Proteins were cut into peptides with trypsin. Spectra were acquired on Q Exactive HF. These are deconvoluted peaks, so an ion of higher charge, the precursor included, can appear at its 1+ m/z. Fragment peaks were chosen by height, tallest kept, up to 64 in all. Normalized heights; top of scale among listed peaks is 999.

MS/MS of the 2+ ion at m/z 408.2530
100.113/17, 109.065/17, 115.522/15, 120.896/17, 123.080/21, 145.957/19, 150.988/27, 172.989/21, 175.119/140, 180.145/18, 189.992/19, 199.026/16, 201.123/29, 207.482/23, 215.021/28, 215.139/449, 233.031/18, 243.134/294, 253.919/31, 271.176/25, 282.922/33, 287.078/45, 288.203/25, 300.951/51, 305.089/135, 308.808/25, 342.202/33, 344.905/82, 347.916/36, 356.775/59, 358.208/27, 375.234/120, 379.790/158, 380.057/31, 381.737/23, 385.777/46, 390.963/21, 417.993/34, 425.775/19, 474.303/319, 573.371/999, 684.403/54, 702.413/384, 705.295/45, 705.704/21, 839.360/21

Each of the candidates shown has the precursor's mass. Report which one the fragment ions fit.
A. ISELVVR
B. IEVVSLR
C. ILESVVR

The peptide is IEVVSLR (B).

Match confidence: 99%
Peak labels: 175.119 y1; 288.203 y2; 375.234 y3; 474.303 y4; 573.371 y5; 702.413 y6; 243.134 b2; 342.202 b3; 271.176 y2-NH3; 358.208 y3-NH3; 684.403 y6-H2O; 215.139 a2; 201.123 internal-SL